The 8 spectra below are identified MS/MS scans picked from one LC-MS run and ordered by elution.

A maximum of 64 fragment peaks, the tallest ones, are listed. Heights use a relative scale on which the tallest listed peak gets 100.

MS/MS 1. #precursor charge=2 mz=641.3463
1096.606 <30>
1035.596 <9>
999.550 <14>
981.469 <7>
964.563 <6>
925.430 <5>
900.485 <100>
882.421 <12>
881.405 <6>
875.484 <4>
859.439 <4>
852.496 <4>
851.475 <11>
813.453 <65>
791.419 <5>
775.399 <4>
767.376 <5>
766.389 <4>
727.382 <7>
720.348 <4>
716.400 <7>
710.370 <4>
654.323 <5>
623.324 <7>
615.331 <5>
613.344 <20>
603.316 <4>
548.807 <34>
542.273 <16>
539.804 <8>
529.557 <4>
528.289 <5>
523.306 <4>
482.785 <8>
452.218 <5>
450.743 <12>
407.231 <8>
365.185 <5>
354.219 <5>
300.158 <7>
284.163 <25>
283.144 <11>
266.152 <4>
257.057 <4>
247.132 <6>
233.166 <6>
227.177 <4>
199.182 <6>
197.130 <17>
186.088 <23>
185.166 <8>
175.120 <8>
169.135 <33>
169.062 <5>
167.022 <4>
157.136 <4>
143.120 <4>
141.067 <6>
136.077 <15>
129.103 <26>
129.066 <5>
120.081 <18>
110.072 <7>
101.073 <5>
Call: ANPVSPIEEIGR
Confidence: almost certain
Modifications: none
Formula: C55H92N16O19
Calculated mass: 1280.6725 Da
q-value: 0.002
Peptide ends: one end was not made by the enzyme
Peak annotations:
| m/z | ion |
|---|---|
| 169.062 | b2-NH3+ |
| 169.135 | internal-PV-CO |
| 175.120 | y1+ |
| 186.088 | b2+ |
| 197.130 | internal-PV |
| 266.152 | internal-PVS-H2O |
| 283.144 | b3+ |
| 284.163 | internal-PVS |
| 300.158 | internal-EIG |
| 365.185 | b4-NH3+ |
| 407.231 | y7++ |
| 450.743 | y8++ |
| 452.218 | b5-NH3+ |
| 539.804 | y10-H2O++ |
| 548.807 | y10++ |
| 603.316 | y5+ |
| 716.400 | y6+ |
| 813.453 | y7+ |
| 900.485 | y8+ |
| 999.550 | y9+ |
| 1096.606 | y10+ |

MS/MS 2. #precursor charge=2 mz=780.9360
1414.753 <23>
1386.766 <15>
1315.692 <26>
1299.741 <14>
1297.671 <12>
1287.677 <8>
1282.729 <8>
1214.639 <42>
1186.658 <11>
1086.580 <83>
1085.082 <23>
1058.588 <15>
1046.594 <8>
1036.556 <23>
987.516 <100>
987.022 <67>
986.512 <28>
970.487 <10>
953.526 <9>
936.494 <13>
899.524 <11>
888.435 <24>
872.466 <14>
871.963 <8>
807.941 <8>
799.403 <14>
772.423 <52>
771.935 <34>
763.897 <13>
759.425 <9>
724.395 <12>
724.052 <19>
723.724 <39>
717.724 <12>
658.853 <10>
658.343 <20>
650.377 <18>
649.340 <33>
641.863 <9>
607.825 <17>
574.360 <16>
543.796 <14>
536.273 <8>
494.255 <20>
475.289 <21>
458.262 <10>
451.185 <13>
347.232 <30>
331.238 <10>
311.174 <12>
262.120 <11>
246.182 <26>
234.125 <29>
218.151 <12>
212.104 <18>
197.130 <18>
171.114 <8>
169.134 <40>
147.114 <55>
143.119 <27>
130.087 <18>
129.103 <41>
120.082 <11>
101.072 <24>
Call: NFPRFPEVVQTVK
Confidence: almost certain
Modifications: none
Formula: C73H113N19O19
Calculated mass: 1559.8460 Da
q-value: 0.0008
Peptide ends: one end was not made by the enzyme
Peak annotations:
| m/z | ion |
|---|---|
| 101.072 | imm Q |
| 120.082 | imm F |
| 129.103 | y1-H2O+ |
| 130.087 | y1-NH3+ |
| 147.114 | y1+ |
| 234.125 | a2+ |
| 246.182 | y2+ |
| 262.120 | b2+ |
| 347.232 | y3+ |
| 458.262 | y4-NH3+ |
| 475.289 | y4+ |
| 494.255 | b8++ |
| 543.796 | b9++ |
| 574.360 | y5+ |
| 607.825 | b10++ |
| 641.863 | y11-NH3++ |
| 649.340 | b11-H2O++ |
| 650.377 | y11++ |
| 658.343 | b11++ |
| 771.935 | p-H2O++ |
| 772.423 | p-NH3++ |
| 888.435 | b7+ |
| 899.524 | y8+ |
| 970.487 | b8-NH3+ |
| 987.516 | b8+ |
| 1046.594 | y9+ |
| 1058.588 | a9+ |
| 1086.580 | b9+ |
| 1214.639 | b10+ |
| 1282.729 | y11-NH3+ |
| 1297.671 | b11-H2O+ |
| 1299.741 | y11+ |
| 1315.692 | b11+ |
| 1386.766 | a12+ |
| 1414.753 | b12+ |

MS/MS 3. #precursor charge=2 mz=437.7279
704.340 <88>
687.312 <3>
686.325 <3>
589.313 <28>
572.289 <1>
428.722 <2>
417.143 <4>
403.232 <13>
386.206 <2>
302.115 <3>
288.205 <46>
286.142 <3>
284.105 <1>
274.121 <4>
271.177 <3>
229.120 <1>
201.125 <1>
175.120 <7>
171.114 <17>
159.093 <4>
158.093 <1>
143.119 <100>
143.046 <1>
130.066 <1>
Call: GIDWDLR
Confidence: almost certain
Modifications: none
Formula: C39H59N11O12
Calculated mass: 873.4345 Da
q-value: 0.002
Peptide ends: one end was not made by the enzyme
Peak annotations:
| m/z | ion |
|---|---|
| 143.119 | a2+ |
| 158.093 | y1-NH3+ |
| 159.093 | imm W |
| 171.114 | b2+ |
| 175.120 | y1+ |
| 201.125 | internal-ID-CO |
| 229.120 | internal-ID |
| 271.177 | y2-NH3+ |
| 274.121 | internal-DW-CO |
| 286.142 | b3+ |
| 288.205 | y2+ |
| 302.115 | internal-DW |
| 386.206 | y3-NH3+ |
| 403.232 | y3+ |
| 417.143 | internal-DWD |
| 428.722 | p-H2O++ |
| 572.289 | y4-NH3+ |
| 589.313 | y4+ |
| 686.325 | y5-H2O+ |
| 687.312 | y5-NH3+ |
| 704.340 | y5+ |

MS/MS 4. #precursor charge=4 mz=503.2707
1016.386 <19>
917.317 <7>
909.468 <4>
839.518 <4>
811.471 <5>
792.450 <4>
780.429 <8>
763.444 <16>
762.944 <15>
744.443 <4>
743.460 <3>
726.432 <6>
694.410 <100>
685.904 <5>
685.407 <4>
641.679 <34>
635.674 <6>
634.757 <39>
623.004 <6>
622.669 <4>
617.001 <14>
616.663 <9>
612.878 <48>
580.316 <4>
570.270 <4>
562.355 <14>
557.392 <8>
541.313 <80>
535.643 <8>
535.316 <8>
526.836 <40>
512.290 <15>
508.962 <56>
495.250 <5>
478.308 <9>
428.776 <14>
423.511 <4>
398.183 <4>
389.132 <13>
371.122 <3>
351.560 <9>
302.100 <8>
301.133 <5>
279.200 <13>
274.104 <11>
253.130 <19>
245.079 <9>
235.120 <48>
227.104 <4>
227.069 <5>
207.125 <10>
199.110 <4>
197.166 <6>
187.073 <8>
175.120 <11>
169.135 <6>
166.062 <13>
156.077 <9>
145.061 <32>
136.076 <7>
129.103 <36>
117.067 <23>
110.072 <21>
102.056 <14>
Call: SGEDPHYTAPVLADIIRR
Confidence: almost certain
Modifications: none
Formula: C88H140N26O28
Calculated mass: 2009.0330 Da
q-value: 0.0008
Peptide ends: one end was not made by the enzyme
Peak annotations:
| m/z | ion |
|---|---|
| 102.056 | imm E |
| 110.072 | imm H |
| 117.067 | a2+ |
| 136.076 | imm Y |
| 145.061 | b2+ |
| 175.120 | y1+ |
| 187.073 | internal-GE |
| 207.125 | internal-PH-CO |
| 227.069 | internal-ED-H2O |
| 235.120 | internal-PH |
| 245.079 | internal-ED |
| 274.104 | b3+ |
| 279.200 | y4++ |
| 301.133 | internal-HY |
| 302.100 | internal-GED |
| 351.560 | y9+++ |
| 371.122 | b4-H2O+ |
| 389.132 | b4+ |
| 398.183 | internal-PHY |
| 428.776 | y7++ |
| 478.308 | y8++ |
| 508.962 | y13+++ |
| 526.836 | y9++ |
| 541.313 | y14+++ |
| 557.392 | y4+ |
| 562.355 | y10++ |
| 570.270 | internal-PHYTA |
| 612.878 | y11++ |
| 622.669 | y16+++ |
| 623.004 | y16+++ M+1 |
| 641.679 | y17+++ |
| 685.407 | y12-H2O++ |
| 685.904 | y12-NH3++ |
| 694.410 | y12++ |
| 726.432 | y6-NH3+ |
| 743.460 | y6+ |
| 762.944 | y13++ |
| 763.444 | y13++ M+1 |
| 811.471 | y14++ |
| 839.518 | y7-NH3+ |
| 909.468 | b17-H2O++ |

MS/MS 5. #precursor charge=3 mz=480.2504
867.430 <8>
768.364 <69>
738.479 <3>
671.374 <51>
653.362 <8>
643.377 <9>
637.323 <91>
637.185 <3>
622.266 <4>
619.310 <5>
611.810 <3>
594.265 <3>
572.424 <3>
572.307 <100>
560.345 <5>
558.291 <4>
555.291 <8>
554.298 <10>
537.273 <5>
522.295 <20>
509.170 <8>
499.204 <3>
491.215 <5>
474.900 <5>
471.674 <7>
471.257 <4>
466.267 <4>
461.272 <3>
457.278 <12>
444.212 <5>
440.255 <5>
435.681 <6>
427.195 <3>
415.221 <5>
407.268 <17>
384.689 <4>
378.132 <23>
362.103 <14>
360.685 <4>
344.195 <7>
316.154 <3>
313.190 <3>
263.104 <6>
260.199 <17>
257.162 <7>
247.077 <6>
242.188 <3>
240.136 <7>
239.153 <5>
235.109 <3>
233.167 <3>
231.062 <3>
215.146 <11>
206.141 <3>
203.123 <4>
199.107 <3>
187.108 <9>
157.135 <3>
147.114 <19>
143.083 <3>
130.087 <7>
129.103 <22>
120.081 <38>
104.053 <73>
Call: KQSIDVMDDFLK
Confidence: almost certain
Modifications: none
Formula: C63H103N15O21S
Calculated mass: 1437.7174 Da
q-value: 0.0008
Peptide ends: one end was not made by the enzyme
Peak annotations:
| m/z | ion |
|---|---|
| 104.053 | imm M |
| 120.081 | imm F |
| 129.103 | y1-H2O+ |
| 130.087 | y1-NH3+ |
| 147.114 | y1+ |
| 231.062 | internal-DD |
| 235.109 | internal-DF-CO |
| 239.153 | b2-H2O+ |
| 240.136 | b2-NH3+ |
| 242.188 | y2-H2O+ |
| 247.077 | internal-MD |
| 257.162 | b2+ |
| 260.199 | y2+ |
| 263.104 | internal-DF |
| 316.154 | internal-SID |
| 344.195 | b3+ |
| 362.103 | internal-MDD |
| 378.132 | internal-DDF |
| 384.689 | y6++ |
| 407.268 | y3+ |
| 415.221 | internal-SIDV |
| 440.255 | b4-NH3+ |
| 444.212 | internal-QSID |
| 457.278 | b4+ |
| 491.215 | internal-DDFL |
| 509.170 | internal-MDDF |
| 522.295 | y4+ |
| 554.298 | b5-H2O+ |
| 572.307 | b5+ |
| 619.310 | y5-H2O+ |
| 637.323 | y5+ |
| 643.377 | a6+ |
| 653.362 | b6-H2O+ |
| 671.374 | b6+ |
| 768.364 | y6+ |
| 867.430 | y7+ |

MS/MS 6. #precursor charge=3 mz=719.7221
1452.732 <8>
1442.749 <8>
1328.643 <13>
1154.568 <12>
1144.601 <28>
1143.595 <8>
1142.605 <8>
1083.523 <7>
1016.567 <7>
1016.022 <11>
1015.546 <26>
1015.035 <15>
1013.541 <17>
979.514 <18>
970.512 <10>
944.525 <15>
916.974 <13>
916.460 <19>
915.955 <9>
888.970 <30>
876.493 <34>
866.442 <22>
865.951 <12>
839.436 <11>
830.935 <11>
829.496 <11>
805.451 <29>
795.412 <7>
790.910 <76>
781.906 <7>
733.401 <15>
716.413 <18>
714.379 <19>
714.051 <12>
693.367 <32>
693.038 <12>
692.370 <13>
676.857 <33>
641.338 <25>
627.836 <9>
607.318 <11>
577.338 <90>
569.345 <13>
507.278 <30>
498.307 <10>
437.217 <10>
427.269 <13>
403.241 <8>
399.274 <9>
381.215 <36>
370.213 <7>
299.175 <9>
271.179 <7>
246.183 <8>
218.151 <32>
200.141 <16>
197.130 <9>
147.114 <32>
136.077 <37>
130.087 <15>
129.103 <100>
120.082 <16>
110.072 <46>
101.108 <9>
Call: KAGGIAAFIDAEHALDPVYAK
Confidence: almost certain
Modifications: none
Formula: C99H153N25O29
Calculated mass: 2156.1266 Da
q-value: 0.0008
Peptide ends: one end was not made by the enzyme
Peak annotations:
| m/z | ion |
|---|---|
| 101.108 | a1+ |
| 110.072 | imm H |
| 120.082 | imm F |
| 129.103 | y1-H2O+ |
| 130.087 | y1-NH3+ |
| 136.077 | imm Y |
| 147.114 | y1+ |
| 197.130 | internal-PV |
| 200.141 | b2+ |
| 218.151 | y2+ |
| 299.175 | internal-AGGI |
| 381.215 | y3+ |
| 399.274 | a5+ |
| 427.269 | b5+ |
| 437.217 | internal-HALD |
| 498.307 | b6+ |
| 507.278 | y9++ |
| 569.345 | b7+ |
| 577.338 | y5+ |
| 607.318 | y11++ |
| 641.338 | b13++ |
| 676.857 | b14++ |
| 692.370 | y6+ |
| 714.051 | p-NH3+++ |
| 714.379 | p-NH3+++ M+1 |
| 716.413 | b8+ |
| 733.401 | b15++ |
| 781.906 | b16-H2O++ |
| 790.910 | b16++ |
| 805.451 | y7+ |
| 829.496 | b9+ |
| 830.935 | b17-NH3++ |
| 839.436 | b17++ |
| 865.951 | y16++ |
| 876.493 | y8+ |
| 888.970 | b18++ |
| 944.525 | b10+ |
| 970.512 | b19++ |
| 979.514 | y19++ |
| 1013.541 | y9+ |
| 1015.035 | y20++ |
| 1015.546 | b11+ |
| 1142.605 | y10+ |
| 1144.601 | b12+ |
| 1328.643 | y12+ |

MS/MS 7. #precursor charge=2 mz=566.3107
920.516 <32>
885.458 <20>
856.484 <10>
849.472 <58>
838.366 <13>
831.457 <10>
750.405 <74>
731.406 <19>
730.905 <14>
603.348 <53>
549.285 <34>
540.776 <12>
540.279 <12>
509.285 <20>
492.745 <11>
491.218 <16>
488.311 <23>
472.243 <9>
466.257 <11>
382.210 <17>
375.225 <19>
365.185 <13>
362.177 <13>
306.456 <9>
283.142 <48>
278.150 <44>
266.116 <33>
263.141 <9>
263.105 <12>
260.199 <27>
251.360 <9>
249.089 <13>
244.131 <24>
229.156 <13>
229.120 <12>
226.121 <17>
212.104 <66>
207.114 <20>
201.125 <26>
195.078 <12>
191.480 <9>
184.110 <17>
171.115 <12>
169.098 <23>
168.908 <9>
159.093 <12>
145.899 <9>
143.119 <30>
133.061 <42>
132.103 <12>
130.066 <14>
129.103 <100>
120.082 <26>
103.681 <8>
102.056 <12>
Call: NPAVFDLDKL
Confidence: almost certain
Modifications: none
Formula: C52H82N12O16
Calculated mass: 1130.5972 Da
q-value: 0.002
Peptide ends: one end was not made by the enzyme
Peak annotations:
| m/z | ion |
|---|---|
| 120.082 | imm F |
| 132.103 | y1+ |
| 143.119 | internal-AV-CO |
| 169.098 | internal-PA |
| 171.115 | internal-AV |
| 184.110 | a2+ |
| 195.078 | b2-NH3+ |
| 201.125 | internal-DL-CO |
| 212.104 | b2+ |
| 229.120 | internal-DL |
| 244.131 | internal-DK |
| 260.199 | y2+ |
| 263.105 | internal-FD |
| 266.116 | b3-NH3+ |
| 283.142 | b3+ |
| 365.185 | b4-NH3+ |
| 375.225 | y3+ |
| 382.210 | b4+ |
| 472.243 | internal-DLDK |
| 488.311 | y4+ |
| 491.218 | internal-FDLD |
| 509.285 | y9++ |
| 750.405 | y6+ |
| 831.457 | y7-H2O+ |
| 849.472 | y7+ |
| 920.516 | y8+ |

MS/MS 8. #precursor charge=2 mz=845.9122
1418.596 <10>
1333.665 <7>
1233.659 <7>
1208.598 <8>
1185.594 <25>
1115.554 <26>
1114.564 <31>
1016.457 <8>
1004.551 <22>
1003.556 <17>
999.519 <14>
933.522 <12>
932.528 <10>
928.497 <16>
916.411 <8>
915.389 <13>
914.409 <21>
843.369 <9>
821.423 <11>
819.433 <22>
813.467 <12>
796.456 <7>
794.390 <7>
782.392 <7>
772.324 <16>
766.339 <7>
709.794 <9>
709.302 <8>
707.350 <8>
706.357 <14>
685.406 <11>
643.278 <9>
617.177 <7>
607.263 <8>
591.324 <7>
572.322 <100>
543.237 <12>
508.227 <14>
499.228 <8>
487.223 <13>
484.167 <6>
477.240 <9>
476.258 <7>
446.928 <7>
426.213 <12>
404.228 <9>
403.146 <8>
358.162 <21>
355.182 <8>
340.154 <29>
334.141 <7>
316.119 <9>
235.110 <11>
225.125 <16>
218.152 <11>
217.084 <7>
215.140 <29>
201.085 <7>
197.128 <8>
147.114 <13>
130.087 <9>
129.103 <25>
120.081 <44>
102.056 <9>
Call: ELDFADADQIPAWAK at M+1
Confidence: highly likely
Modifications: none
Formula: C77H112N18O25
Calculated mass: 1688.8046 Da
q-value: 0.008
Peak annotations:
| m/z | ion |
|---|---|
| 102.056 | a1+ |
| 120.081 | imm F |
| 129.103 | y1-H2O+ |
| 130.087 | y1-NH3+ |
| 147.114 | y1+ |
| 215.140 | a2+ |
| 218.152 | y2+ |
| 225.125 | b2-H2O+ |
| 334.141 | internal-DFA |
| 340.154 | b3-H2O+ |
| 358.162 | b3+ |
| 404.228 | y3+ |
| 426.213 | internal-PAWA |
| 487.223 | b4-H2O+ |
| 572.322 | y5+ |
| 685.406 | y6+ |
| 813.467 | y7+ |
| 928.497 | y8+ |
| 999.519 | y9+ |
| 1114.564 | y10+ |
| 1185.594 | y11+ |

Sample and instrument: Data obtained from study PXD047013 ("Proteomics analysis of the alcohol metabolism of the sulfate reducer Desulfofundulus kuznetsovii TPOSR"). The sample was sourced from Desulfofundulus sp. TPOSR. The sample: strain: TPOSR (DSM 110707); genome: GCF_011393055.1; material: cells; treatment: methanol (20 mM) as electron donor; time: mid-exponential phase. Peptides were generated by digestion with trypsin. Mass spectrometer Orbitrap Exploris 480, fragmentation HCD.